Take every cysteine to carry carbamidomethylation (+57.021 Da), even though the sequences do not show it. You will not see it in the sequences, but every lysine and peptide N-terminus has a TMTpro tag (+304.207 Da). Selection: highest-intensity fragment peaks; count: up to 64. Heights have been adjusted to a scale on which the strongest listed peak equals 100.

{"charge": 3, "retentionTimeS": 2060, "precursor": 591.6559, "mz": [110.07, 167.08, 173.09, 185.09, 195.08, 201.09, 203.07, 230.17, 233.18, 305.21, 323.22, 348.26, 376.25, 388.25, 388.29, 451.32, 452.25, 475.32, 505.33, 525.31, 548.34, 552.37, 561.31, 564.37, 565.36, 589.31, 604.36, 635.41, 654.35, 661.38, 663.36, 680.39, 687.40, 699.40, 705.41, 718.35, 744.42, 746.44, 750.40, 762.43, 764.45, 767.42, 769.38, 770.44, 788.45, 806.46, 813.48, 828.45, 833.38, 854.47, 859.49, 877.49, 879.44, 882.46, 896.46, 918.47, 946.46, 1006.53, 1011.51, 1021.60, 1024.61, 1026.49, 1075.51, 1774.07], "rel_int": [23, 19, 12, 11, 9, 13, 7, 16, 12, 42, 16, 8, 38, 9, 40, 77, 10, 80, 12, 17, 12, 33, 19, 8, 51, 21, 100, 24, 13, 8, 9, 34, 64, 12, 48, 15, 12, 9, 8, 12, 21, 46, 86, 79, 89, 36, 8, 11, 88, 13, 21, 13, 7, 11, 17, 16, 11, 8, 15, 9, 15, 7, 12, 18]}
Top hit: AVETTAQ[Deamidated]SDNK - 99%
PTMs: deamidation on Q7
Molecular formula: C62[13C]14H127N15[15N]4O28
Calculated monoisotopic mass: 1771.9449 Da
Error: +0.5 ppm
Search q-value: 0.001
Neutral mass: 1771.946 Da
Peak labels:
internal TA	173.09
internal AQ[Deamidated]	201.09
internal SD	203.07
cleaved tag	305.21
a1	348.26
b1	376.25
y1	451.32
b2	475.32
y2-NH3	548.34
y2	565.36
b3	604.36
y3-NH3	663.36
y3	680.39
b4-H2O	687.40
b4	705.41
y4-NH3	750.40
y4	767.42
b5-H2O	788.45
b5	806.46
b6-H2O	859.49
b6	877.49
y5-NH3	879.44
y5	896.46
b7	1006.53

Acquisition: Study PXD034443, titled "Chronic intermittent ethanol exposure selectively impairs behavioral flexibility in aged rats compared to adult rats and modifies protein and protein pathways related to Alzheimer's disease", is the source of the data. The sample was sourced from Rattus norvegicus. The sample: material: hippocampus; time: aged (70 weeks old at start); tmt mix: ethanol gavage and water gavage rats; fraction: 15. Protein digestion was performed with trypsin. Source instrument: Q Exactive HF.